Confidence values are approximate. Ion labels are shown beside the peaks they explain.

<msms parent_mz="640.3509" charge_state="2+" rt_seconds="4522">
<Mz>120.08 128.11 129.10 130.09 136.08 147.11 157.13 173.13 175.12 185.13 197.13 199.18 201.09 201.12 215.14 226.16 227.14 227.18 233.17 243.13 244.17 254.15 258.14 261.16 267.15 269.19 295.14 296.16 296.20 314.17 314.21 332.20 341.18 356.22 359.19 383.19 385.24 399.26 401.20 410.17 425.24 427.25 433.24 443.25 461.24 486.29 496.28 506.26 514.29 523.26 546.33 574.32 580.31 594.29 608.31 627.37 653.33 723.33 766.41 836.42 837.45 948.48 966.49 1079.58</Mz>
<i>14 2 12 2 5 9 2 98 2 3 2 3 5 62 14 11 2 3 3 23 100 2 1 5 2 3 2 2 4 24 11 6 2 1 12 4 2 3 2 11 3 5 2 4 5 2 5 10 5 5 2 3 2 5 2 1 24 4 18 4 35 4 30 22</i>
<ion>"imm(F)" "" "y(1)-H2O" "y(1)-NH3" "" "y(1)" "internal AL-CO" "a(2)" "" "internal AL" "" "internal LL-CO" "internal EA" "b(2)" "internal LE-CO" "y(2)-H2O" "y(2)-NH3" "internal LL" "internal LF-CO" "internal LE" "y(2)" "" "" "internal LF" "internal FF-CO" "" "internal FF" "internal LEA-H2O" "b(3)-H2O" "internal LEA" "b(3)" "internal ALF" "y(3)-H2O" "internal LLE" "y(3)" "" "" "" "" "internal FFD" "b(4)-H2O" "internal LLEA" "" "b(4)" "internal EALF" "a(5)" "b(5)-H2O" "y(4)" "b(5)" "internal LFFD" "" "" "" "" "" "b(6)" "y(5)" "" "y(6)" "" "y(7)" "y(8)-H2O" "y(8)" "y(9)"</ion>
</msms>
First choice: SLLEALFFDPK
Estimated probability: 0.99
Close rivals: n/a
Mods: none
Molecular formula: C62H94N12O17
Calculated mass: 1278.6860 Da
Precursor mass error: +1.0 ppm
Matched intensity: 92%
Order not fixed by the main ion series: S1-L2

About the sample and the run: Proteins were digested with trypsin. Note that the data were acquired on Orbitrap Exploris 480 with HCD fragmentation.